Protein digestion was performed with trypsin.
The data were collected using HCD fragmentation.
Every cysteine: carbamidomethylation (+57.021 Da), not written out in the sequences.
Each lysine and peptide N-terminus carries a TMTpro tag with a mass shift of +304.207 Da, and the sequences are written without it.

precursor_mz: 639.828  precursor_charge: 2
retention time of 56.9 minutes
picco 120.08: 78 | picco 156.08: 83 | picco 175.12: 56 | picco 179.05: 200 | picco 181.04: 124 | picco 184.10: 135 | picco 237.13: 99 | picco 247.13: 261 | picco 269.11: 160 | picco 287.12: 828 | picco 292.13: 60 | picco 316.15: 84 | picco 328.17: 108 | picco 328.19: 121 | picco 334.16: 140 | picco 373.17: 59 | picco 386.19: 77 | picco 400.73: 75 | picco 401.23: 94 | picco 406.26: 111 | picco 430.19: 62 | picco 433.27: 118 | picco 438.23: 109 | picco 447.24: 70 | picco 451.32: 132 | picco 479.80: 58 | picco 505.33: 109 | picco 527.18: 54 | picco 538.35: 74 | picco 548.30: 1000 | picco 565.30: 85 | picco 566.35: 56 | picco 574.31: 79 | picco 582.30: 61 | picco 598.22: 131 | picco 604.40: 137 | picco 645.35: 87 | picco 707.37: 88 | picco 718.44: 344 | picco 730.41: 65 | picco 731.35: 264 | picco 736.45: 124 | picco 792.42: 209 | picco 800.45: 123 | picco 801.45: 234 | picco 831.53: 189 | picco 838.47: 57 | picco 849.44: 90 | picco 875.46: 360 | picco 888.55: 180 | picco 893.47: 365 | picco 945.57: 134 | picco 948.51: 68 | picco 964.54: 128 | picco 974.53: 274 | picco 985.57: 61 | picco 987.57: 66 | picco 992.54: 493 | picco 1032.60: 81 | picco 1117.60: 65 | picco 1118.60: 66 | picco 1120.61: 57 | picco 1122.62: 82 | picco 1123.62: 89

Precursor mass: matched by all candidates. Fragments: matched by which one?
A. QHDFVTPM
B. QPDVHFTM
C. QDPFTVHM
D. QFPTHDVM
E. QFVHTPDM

Select C (QDPFTVHM). Matched b and y ions stand at 2 for A, 3 for B, 10 for C, 2 for D and 2 for E.

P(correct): 99%
Fragment annotation: y2 = 287.12, y3 = 386.19, y6 = 731.35, b1 = 433.27, b2 = 548.30, b3 = 645.35, b4 = 792.42, b5 = 893.47, b6 = 992.54, b7 2+ = 565.30, y2-H2O = 269.11, b5-H2O = 875.46, b6-H2O = 974.53, a6 = 964.54, internal VH = 237.13, internal PFTVH = 582.30, imm F = 120.08